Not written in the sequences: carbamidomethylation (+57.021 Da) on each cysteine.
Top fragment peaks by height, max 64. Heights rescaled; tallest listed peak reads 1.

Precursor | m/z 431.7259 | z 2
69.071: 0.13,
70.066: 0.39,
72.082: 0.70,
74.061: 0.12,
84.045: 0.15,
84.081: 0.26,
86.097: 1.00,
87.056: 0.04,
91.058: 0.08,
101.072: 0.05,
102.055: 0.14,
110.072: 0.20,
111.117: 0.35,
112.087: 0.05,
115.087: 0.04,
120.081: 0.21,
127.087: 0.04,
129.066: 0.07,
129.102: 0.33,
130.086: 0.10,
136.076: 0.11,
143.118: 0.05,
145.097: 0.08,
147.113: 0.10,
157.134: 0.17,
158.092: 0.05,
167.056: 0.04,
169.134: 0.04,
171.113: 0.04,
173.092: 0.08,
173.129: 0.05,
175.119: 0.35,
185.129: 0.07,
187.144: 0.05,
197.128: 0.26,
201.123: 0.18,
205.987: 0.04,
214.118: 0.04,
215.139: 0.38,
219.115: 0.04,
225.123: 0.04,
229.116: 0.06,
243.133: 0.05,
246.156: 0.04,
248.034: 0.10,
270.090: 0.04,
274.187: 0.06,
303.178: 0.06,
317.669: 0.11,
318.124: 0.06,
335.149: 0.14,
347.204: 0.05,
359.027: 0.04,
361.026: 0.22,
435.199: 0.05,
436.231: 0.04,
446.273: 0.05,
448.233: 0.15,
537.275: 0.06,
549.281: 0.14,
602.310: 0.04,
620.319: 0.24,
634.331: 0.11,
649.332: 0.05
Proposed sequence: EIATICR
Confidence in the match: highly likely
Next best: VNTLMER (less likely)
More than one sequence is compatible with the scan.
Modifications: only the fixed ones
Formula: C35H63N11O12S
Mass error: -0.7 ppm
Share of listed intensity explained: 36%
Bonds covered: 5 of 6
Residues the ladder does not order: E1-I2
Assigned peaks under the best match: Imm-T (74.061); Imm-E-H2O (84.045); Imm-L/I (86.097); a1 (102.055); Imm-R-NH3 (112.087); y1-NH3 (158.092); y1 (175.119); a2 (215.139); b2-H2O (225.123); b2 (243.133); y2-NH3 (318.124); y2 (335.149); y3 (448.233); y4 (549.281); y5-H2O (602.310); y5 (620.319)

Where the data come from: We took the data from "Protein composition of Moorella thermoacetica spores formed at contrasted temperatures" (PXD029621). Taxonomy: Moorella thermoacetica ATCC 39073. Recorded for this sample: strain: ATCC 39073; material: spores; treatment: sporulation at 55 °C; medium: meat liver agar; extract: total spore protein extract. Protease: trypsin. Fragmentation by HCD; spectra measured on Exactive Plus.